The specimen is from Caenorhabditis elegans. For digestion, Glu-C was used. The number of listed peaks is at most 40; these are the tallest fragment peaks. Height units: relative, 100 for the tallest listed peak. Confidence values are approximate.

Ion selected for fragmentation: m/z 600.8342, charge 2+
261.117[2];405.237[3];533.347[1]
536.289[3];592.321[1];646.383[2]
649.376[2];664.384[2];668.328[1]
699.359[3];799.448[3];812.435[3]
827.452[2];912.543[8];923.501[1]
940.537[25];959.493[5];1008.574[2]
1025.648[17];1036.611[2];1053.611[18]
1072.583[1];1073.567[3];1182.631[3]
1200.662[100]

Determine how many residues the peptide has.
Residues: 9.

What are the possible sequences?
KLYKMYLIE
Reliability: near certain, 99%

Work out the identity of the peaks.
533.347 (b4), 536.289 (int(LYKM)), 592.321 (parent-NH3++), 646.383 (b5-H2O), 664.384 (b5), 668.328 (y5), 827.452 (b6), 912.543 (a7), 923.501 (b7-NH3), 940.537 (b7), 959.493 (y7), 1053.611 (b8), 1072.583 (y8)

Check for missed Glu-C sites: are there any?
Count: 0.

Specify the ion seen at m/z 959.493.
The ion y7 accounts for m/z 959.493: the last 7 residues (YKMYLIE), charge 1+.

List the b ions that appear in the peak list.
b4, b5, b6, b7 and b8.